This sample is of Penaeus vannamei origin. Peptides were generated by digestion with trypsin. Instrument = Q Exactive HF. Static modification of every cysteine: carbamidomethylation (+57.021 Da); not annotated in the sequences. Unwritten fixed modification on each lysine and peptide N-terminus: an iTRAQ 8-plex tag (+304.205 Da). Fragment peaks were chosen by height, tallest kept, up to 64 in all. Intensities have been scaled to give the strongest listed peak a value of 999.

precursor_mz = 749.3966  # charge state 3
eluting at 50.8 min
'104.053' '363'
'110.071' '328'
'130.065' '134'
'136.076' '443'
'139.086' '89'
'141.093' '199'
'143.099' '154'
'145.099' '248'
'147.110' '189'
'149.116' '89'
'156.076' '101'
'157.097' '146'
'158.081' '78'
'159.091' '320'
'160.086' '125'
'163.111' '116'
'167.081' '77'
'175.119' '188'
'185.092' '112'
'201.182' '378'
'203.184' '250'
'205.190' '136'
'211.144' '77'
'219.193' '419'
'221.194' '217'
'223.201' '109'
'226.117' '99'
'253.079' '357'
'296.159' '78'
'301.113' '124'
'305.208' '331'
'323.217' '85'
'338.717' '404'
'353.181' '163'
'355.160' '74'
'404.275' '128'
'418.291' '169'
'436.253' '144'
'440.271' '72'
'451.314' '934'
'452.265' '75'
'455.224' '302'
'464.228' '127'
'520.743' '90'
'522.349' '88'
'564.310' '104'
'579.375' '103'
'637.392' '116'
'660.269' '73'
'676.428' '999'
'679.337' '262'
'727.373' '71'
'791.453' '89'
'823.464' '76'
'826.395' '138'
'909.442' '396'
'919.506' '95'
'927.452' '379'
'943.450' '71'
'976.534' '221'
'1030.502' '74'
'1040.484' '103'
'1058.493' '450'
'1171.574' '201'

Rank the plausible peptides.
* MGADFTMLVGGADPQK, 0.99

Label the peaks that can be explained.
451.31 = y1; 579.38 = y2; 676.43 = y3; 338.72 = y3++; 791.45 = y4; 919.51 = y6; 976.53 = y7; 436.25 = b1; 564.31 = b3; 679.34 = b4; 927.45 = b6; 1058.49 = b7; 1171.57 = b8; 909.44 = b6-H2O; 1040.48 = b7-H2O; 1030.50 = a7; 157.10 = int. VG; 226.12 = int. PQ; 301.11 = int. GGAD; 104.05 = Imm-M

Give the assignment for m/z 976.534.
Peak at m/z 976.534, assigned y7: the last 7 residues (GGADPQK), charge 1+.

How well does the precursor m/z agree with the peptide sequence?
Theoretical m/z = 749.3972, thus error = -0.7 ppm.

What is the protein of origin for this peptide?
Sorbitol dehydrogenase (C7M84_011997, A0A3R7SPP5), residues 210 to 225 (not unique: other genes encoding it, 1).